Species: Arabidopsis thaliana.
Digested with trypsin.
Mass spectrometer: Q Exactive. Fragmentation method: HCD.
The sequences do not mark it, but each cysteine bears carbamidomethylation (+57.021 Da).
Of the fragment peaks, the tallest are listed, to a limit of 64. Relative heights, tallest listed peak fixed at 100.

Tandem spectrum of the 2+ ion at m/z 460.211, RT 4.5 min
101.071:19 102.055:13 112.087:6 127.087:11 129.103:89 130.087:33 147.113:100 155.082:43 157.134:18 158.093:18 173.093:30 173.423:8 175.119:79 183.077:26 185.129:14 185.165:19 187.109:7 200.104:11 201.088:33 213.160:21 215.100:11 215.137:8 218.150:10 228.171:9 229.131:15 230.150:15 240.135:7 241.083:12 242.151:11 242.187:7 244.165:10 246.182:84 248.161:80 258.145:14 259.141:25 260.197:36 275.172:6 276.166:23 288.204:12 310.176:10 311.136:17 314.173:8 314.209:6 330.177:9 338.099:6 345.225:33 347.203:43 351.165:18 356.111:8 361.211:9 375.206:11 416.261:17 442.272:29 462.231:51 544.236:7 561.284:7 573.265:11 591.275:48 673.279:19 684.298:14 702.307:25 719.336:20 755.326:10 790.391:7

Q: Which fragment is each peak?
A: 101.071 [immonium Q], 102.055 [a1], 112.087 [immonium R-NH3], 158.093 [y1-NH3], 173.093 [a2], 175.119 [y1], 183.077 [b2-H2O], 201.088 [b2], 259.141 [y2-NH3], 276.166 [y2], 311.136 [b3-H2O], 330.177 [y3-NH3], 347.203 [y3], 351.165 [y6-H2O²⁺], 462.231 [y4], 573.265 [y5-H2O], 591.275 [y5], 702.307 [y6-NH3], 719.336 [y6]

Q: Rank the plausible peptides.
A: EAQEDATR, firm

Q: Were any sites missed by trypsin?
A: No.

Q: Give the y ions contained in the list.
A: y1, y2, y3, y4, y5 and y6.